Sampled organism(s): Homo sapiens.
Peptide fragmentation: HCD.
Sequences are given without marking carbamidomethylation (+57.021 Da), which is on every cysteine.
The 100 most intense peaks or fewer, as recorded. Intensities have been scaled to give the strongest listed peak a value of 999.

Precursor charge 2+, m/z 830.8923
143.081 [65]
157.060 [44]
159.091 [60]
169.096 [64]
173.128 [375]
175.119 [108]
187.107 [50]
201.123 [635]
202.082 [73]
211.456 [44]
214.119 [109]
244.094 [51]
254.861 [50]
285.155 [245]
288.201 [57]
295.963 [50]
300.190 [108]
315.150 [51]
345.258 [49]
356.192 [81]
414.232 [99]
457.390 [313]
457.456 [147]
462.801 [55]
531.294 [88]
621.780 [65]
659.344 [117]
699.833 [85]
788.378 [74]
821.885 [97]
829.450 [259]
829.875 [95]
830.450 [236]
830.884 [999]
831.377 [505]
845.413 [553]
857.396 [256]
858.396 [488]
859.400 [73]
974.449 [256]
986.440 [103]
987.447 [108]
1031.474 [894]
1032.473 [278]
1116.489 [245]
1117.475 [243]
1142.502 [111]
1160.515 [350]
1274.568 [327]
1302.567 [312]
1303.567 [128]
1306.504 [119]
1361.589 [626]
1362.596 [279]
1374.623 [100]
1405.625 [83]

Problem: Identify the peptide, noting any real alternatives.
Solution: SLVSNEGEGEQNEIR [secure]

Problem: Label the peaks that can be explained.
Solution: y1 at 175.119, y2 at 288.201, y4 at 531.294, y5 at 659.344, y6 at 788.378, y7 at 845.413, y8 at 974.449, y9 at 1031.474, y10 at 1160.515, y11 at 1274.568, y12 at 1361.589, b2 at 201.123, b3 at 300.190, y10-H2O at 1142.502, a2 at 173.128, precursor-H2O(2+) at 821.885, internal VS-H2O at 169.096, internal VS at 187.107, internal SN at 202.082, internal NE at 244.094, internal LVSN at 414.232, y9+i at 1032.473, y12+i at 1362.596

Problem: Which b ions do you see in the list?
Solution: b2 and b3.

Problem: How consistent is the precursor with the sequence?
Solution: Error 0.0 ppm vs. calculated m/z 830.8923.

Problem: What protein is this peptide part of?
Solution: Inositol 1,4,5-trisphosphate-gated calcium channel ITPR3 (ITPR3, Q14573), residues 2609 to 2623.

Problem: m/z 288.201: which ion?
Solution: The peak at m/z 288.201 comes from y2, that is, the last 2 residues (IR), charge 1+.